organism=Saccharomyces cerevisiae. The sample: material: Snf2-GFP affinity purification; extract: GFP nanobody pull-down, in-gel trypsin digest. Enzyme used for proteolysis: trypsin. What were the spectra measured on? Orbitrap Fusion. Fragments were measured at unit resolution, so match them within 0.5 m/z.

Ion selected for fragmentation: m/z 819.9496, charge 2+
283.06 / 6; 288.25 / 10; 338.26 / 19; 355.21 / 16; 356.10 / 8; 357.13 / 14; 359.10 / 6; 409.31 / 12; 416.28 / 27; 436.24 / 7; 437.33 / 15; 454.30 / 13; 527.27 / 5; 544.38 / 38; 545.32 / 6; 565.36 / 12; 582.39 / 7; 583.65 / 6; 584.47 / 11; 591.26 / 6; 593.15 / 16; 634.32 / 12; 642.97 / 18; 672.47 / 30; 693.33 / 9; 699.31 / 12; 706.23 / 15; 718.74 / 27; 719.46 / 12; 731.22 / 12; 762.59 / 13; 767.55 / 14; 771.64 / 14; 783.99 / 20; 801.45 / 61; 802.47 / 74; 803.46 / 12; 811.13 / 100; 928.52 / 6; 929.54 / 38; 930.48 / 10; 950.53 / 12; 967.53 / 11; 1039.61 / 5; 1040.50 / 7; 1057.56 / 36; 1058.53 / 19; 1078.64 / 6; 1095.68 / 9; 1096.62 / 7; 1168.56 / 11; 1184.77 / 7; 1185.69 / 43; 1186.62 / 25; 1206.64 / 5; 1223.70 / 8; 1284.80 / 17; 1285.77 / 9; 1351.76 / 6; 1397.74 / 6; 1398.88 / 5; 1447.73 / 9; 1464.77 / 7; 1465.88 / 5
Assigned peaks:
288.25 y(2)
338.26 b(3)-17
355.21 b(3)
416.28 y(3)
436.24 b(4)-18
437.33 b(4)-17
454.30 b(4)
527.27 y(4)-17
544.38 y(4)
545.32 y(4) 13C
565.36 b(5)-17
582.39 b(5)
642.97 y(10)^2+
672.47 y(5)
801.45 y(6)
811.13 precursor-18^2+
929.54 y(7)
930.48 y(7) 13C
950.53 b(8)-17
967.53 b(8)
1039.61 y(8)-18
1040.50 y(8)-17
1057.56 y(8)
1058.53 y(8) 13C
1078.64 b(9)-17
1095.68 b(9)
1096.62 b(9) 13C
1168.56 y(9)-17
1185.69 y(9)
1186.62 y(9) 13C
1206.64 b(10)-17
1223.70 b(10)
1284.80 y(10)
1285.77 y(10) 13C
1351.76 b(11)
1397.74 y(11)
1398.88 y(11) 13C
1447.73 b(12)-17
1464.77 b(12)
1465.88 b(12) 13C
Sequence: QLLVQQQQ(+0.98)QQQLR
Probability: 98%
PTMs: deamidation on Q8 | Chemical formula: C69H119N23O23 | Theoretical neutral mass: 1637.8849 Da | Precursor error: -0.2 ppm | Cleavages seen: 11 of 12 | Protein's organism: Saccharomyces cerevisiae | Order taken from the database: Q1-L2